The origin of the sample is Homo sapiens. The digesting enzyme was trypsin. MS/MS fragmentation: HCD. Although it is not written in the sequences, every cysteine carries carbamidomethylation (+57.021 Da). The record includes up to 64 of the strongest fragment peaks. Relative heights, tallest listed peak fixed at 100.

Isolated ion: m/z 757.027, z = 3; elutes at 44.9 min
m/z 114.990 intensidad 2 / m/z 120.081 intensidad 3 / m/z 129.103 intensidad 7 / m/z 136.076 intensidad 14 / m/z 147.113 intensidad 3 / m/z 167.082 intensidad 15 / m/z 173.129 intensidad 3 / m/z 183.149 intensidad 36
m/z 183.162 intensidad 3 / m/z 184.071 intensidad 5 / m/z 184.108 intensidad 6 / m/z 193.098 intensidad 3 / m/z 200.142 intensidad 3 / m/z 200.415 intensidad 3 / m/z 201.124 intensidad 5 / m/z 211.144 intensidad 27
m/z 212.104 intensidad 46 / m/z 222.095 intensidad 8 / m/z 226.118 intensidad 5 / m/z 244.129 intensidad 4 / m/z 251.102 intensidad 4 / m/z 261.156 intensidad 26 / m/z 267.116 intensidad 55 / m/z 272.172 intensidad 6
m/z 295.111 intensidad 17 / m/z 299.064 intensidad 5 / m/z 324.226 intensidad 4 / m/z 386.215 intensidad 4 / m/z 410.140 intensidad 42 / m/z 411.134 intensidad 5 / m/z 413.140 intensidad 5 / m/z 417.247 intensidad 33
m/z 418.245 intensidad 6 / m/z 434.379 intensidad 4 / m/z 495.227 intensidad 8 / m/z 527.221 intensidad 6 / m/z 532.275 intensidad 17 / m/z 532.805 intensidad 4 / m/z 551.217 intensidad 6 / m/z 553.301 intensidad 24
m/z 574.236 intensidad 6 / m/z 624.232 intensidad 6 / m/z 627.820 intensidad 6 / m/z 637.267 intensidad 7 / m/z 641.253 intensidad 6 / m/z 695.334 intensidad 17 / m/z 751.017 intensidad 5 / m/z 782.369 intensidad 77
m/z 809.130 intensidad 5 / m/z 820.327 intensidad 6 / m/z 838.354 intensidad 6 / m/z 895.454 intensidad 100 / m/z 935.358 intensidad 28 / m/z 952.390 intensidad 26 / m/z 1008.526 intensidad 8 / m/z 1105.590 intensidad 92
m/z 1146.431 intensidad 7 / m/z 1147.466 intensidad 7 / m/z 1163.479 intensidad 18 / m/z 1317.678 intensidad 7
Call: MYDLNSNNPNPIISYDGVNK selected as M+1
P(correct): 0.90
Elemental formula: C98H150N26O34S; Calculated mass: 2267.0528 Da; Explained intensity: 82%; Cleavages seen: 13 of 19; Stretches of unproven order: M1-Y2, L4-N5, S6-N8, P9-N10, G17-V18
Marked peaks: 895.454 is y8 | 1105.590 is y10 | 782.369 is y7 | 267.116 is a2 | 212.104 is int(NP) | 410.140 is b3 | 183.149 is int(PI-28) | 417.247 is y4 | 935.358 is b8-17 | 211.144 is int(PI) | 261.156 is y2 | 952.390 is b8 | 553.301 is y10^2 | 1163.479 is b10 | 695.334 is y6 | 295.111 is b2 | 532.275 is y5 | 136.076 is Y immonium | 1008.526 is y9 | 637.267 is b5 | 129.103 is y1-18 | 184.108 is int(NP-28) | 820.327 is b7-18 | 751.017 is prec-17^3 | 201.124 is int(IS) | 251.102 is int(SY) | 244.129 is y2-17 | 324.226 is int(PII) | 147.113 is y1 | 173.129 is int(IS-28)